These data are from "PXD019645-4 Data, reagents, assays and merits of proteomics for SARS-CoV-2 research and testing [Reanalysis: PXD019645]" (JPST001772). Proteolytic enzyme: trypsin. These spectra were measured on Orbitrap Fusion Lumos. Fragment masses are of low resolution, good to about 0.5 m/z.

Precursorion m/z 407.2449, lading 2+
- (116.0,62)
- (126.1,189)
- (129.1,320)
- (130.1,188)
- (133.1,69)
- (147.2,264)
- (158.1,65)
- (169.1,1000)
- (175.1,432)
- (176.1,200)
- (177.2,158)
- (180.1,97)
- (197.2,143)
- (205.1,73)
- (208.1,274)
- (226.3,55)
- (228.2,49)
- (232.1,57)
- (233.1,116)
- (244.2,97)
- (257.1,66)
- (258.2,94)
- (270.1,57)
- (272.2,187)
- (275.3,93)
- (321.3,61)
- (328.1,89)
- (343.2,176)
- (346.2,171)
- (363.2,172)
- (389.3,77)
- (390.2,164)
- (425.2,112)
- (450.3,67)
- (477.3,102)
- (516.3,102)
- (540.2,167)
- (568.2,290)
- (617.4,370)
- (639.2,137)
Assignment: ENVKPVK - 65%; else SRRAPAR - 20%
Peak identities (best match): 147.2 is y1 +K; 244.2 is b2 +EN; 568.2 is b5 +VKP; 129.1 is y1-H2O; 228.2 is y2-H2O; 226.3 is b2-H2O; 343.2 is b3 or y3